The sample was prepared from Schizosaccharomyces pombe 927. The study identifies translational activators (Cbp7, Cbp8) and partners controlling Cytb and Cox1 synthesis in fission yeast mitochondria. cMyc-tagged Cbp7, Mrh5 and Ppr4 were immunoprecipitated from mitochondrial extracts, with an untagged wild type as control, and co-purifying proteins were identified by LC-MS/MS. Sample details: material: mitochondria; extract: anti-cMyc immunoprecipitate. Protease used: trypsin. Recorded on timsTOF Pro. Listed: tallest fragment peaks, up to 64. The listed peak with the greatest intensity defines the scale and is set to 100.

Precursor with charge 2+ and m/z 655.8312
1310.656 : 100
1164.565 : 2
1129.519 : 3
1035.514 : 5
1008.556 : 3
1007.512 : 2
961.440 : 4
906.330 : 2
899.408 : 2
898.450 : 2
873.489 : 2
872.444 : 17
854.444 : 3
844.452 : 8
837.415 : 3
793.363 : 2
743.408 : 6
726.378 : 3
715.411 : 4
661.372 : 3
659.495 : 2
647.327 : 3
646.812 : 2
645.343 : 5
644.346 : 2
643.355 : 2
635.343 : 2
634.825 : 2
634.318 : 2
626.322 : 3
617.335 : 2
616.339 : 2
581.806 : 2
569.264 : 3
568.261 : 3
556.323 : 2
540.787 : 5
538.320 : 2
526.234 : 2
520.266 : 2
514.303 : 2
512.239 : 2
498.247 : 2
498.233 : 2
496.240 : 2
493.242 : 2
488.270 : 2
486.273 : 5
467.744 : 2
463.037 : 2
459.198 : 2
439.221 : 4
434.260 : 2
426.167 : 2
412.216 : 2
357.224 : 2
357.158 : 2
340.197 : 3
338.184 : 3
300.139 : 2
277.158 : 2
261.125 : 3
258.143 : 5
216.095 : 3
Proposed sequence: SRLEGTVEYEK
Probability: 99%
Lower-ranked matches: -
Modifications: none; Molecular formula: C56H91N15O21; Calculated mass: 1309.6514 Da; Bond coverage: 7 of 10; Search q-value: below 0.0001; Source protein: Glucosidase 2 subunit alpha (gls2, Q9US55); Residues: 109-119; Protein's organism: Schizosaccharomyces pombe; Observed mass: 1309.648 Da; Order taken from the database: S1-L3, G5-T6
Annotation:
mz,ion
258.143,y2-H2O+
340.197,b3-NH3+
357.224,b3+
439.221,y3+
486.273,b4+
568.261,y4+
616.339,a6+
626.322,b6-H2O+
644.346,b6+
647.327,parent-NH3++
715.411,a7+
726.378,b7-NH3+
743.408,b7+
844.452,a8+
854.444,b8-H2O+
872.444,b8+
1035.514,b9+
1164.565,b10+
1310.656,parent+